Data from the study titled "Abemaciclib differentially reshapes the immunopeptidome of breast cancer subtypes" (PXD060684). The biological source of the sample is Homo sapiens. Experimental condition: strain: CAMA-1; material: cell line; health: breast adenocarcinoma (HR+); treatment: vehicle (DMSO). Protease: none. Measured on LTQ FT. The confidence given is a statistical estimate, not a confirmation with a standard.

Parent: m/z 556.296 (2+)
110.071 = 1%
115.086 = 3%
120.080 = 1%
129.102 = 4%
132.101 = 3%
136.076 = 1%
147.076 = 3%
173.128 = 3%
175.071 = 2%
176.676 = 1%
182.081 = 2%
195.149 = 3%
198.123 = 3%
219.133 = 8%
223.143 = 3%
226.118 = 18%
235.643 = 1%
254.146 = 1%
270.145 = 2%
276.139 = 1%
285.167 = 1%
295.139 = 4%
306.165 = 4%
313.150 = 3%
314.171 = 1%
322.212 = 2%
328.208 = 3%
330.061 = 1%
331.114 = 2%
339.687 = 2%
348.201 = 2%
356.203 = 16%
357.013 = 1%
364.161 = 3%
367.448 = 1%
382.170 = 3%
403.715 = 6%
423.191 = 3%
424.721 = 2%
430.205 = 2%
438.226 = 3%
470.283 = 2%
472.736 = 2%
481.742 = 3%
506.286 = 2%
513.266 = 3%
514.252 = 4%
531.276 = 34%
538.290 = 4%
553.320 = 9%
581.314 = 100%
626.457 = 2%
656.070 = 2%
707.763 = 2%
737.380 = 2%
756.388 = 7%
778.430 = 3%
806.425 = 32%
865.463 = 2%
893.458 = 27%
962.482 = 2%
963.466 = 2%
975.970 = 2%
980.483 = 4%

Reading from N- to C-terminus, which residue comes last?
Leucine or isoleucine (L/I).

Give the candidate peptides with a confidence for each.
  RQAPQPQSSL (confident, 99%)

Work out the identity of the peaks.
y1 132.10, y2 219.13, y3 306.17, y5 531.28, y7 756.39, b2 285.17, b3 356.20, b5 581.31, b6^2 339.69, b7 806.43, b7^2 403.72, b8 893.46, b9 980.48, y5-18 513.27, y5-17 514.25, b8-18^2 438.23, b9-18 962.48, b9-17 963.47, b9-18^2 481.74, a3 328.21, a5 553.32, a7 778.43, a8 865.46, internal-SS-28 147.08, internal-SS 175.07, internal-PQ-28 198.12, internal-PQ 226.12, internal-PQS-18 295.14, internal-PQS 313.15

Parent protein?
Transcriptional repressor p66-beta (GATAD2B, Q8WXI9), residues 509 to 518.

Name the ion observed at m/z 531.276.
At m/z 531.276: y5, corresponding to the last 5 residues (PQSSL), charge 1+.

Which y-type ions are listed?
y1, y2, y3, y5 and y7.

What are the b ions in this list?
b2, b3, b5, b6, b7, b8 and b9.